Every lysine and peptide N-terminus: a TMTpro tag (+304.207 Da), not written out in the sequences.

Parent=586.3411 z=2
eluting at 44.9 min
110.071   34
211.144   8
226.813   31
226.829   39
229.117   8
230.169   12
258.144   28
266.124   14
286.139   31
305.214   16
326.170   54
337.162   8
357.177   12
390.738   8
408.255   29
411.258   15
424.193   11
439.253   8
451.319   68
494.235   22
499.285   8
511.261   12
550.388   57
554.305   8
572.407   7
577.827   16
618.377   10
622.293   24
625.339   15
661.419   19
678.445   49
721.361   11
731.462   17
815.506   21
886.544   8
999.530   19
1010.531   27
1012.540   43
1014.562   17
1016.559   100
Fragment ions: 554.31 (y4), 625.34 (y5), 618.38 (b3), 731.46 (b4), 499.29 (b6^2), 424.19 (y3-17), 577.83 (precursor-17^2), 110.07 (Imm-H), 305.21 (cleaved tag)
Leading candidate: LEALHER [high, 90%]
Theoretical neutral mass: 1170.6682 Da; Precursor mass error: -0.4 ppm; Explained intensity: 14%; Bonds covered: 4 of 6; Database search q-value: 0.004; Neutral mass: 1170.668 Da; Residues whose order the peaks leave open: L1-E2, H5-E6

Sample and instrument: Proteolysis was carried out with trypsin. Acquisition instrument: Orbitrap Fusion Lumos.